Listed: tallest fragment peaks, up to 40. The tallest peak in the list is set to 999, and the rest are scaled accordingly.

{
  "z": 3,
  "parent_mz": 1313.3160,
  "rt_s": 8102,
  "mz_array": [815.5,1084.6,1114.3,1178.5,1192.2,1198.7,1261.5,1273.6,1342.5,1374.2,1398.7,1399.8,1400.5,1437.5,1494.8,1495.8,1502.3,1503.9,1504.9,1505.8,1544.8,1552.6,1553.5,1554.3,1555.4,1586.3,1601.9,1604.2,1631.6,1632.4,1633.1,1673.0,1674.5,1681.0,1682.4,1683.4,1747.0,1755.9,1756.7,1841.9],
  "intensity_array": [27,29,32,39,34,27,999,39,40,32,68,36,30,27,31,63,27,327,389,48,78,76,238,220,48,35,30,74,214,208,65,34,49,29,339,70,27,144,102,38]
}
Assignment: GEELFTGVVPILVELDGDVNGHK(+8.01)FSVSGEGEGDATYGK(+8.01) (toss-up)
Labelled peaks:
1178.5 → y12
1841.9 → y18
1114.3 → y22^2
1342.5 → y26^2
1398.7 → y27^2
1503.9 → y29^2
1553.5 → y30^2
1631.6 → y32^2
1755.9 → y34^2

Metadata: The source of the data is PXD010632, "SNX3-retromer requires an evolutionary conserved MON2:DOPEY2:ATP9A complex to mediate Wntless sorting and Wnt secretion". In terms of species, the sample is from Homo sapiens. The study identifies interaction partners of the retromer-associated sorting nexin SNX3 in human cells to understand how SNX3-retromer sorts the Wnt chaperone Wntless. GFP, GFP-SNX3 and GFP-SNX12 expressing RPE-1 cells were SILAC-labelled, immunoisolated with GFP traps, pooled and analysed together in one multiplexed LC-MS/MS dataset. The sample: strain: RPE-1; material: cell lysate; extract: GFP nanotrap immunoprecipitation; silac channels: GFP (light), GFP-SNX3 (medium), GFP-SNX12 (heavy). The proteins were cleaved with trypsin. For these measurements the instrument was LTQ Orbitrap Velos and fragmentation was done by CID. Fragment masses are of low resolution, good to about 0.5 m/z.